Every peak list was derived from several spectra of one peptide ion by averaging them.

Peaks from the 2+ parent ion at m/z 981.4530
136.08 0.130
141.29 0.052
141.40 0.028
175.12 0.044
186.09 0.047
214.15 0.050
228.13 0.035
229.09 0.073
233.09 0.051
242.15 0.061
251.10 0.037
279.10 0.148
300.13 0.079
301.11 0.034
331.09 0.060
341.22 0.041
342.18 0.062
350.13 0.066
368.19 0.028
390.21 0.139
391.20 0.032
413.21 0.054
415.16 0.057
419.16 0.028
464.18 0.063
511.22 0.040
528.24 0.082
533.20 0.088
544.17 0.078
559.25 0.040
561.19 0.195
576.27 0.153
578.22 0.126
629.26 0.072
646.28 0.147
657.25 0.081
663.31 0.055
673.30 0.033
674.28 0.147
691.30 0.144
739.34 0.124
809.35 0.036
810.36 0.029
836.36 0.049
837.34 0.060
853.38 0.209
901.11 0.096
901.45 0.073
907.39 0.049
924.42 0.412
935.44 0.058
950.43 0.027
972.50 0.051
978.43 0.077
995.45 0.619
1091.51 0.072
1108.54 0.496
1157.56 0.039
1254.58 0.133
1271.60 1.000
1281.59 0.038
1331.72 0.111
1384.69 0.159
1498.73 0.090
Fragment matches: 390.21 [y3], 576.27 [y5], 739.34 [y6], 853.38 [y7], 924.42 [y8], 995.45 [y9], 1108.54 [y10], 1271.60 [y11], 1384.69 [y12], 1498.73 [y13], 279.10 [b2], 350.13 [b3], 464.18 [b4], 578.22 [b5], 691.30 [b6], 559.25 [y5-17], 907.39 [y8-17], 978.43 [y9-17], 1254.58 [y11-17], 561.19 [b5-17], 674.28 [b6-17], 836.36 [b7-18], 837.34 [b7-17], 950.43 [b8-17], 1091.51 [b10-18], 251.10 [a2], 663.31 [a6], 186.09 [int(AN)], 228.13 [int(NI)], 229.09 [int(NN)], 300.13 [int(ANN)], 301.11 [int(DAN)], 342.18 [int(NNI)], 391.20 [int(NIY)], 413.21 [int(ANNI)], 415.16 [int(DANN)], 136.08 [Imm-Y]
Peptide matches:
* YDANNIYLAANYGETRN (prob. 99%)
PTMs: none
Formula: C85H124N24O30
Explained intensity: 77%
Bond coverage: 12 of 16
From protein: Outer membrane porin F (ompF, P02931)
Species: Escherichia coli
Order taken from the database: Y1-D2, G13-E14, T15-N17

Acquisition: Organism of origin: Escherichia coli. Ion dissociation was performed by HCD.